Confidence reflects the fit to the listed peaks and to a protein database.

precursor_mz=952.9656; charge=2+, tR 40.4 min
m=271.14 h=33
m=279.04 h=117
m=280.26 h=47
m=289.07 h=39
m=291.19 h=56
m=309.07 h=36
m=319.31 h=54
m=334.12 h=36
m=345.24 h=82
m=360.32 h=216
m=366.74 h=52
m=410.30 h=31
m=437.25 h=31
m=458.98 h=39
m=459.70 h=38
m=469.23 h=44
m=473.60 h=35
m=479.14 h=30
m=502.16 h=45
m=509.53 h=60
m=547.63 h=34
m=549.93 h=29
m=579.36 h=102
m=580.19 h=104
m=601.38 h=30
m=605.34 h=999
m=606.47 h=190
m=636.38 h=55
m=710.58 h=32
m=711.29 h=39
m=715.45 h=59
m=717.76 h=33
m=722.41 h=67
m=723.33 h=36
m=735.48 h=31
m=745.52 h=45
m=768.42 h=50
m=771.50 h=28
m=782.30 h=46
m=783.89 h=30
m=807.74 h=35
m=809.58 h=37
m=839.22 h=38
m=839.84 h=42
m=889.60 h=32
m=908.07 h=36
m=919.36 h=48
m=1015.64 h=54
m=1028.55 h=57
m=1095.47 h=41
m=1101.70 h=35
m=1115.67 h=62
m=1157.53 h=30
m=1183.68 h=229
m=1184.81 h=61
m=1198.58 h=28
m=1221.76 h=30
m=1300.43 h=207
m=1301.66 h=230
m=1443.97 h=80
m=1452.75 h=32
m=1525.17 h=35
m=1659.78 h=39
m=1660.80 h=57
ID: AGAFDPYPAHSADPYVVK
Probability: 90%
PTMs: none | Chemical formula: C89H125N21O26 | Calculated mass: 1903.9105 Da | Matched intensity: 44% | Backbone bonds with an ion: 6 of 17 | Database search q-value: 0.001 | From protein: Cilia-and flagella-associated protein 96 (Cfap96, Q3U1D9) | Protein positions: 244-261 | Organism: Mus musculus
Explained peaks: a4+ at 319.31; y3+ at 345.24; y5+ at 605.34; y5+ isotope at 606.47; b7+ at 722.41; b7+ isotope at 723.33; y9+ at 1015.64; y11+ at 1183.68; y11+ isotope at 1184.81; b13+ at 1300.43; y13+ at 1443.97; b16+ at 1659.78

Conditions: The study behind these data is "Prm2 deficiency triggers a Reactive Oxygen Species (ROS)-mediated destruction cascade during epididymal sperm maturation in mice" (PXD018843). The analysed material came from Mus musculus. For digestion, trypsin was used. Spectra were acquired by CID fragmentation; the instrument was LTQ Orbitrap Elite. MS2 resolution: low (0.5 m/z tolerance).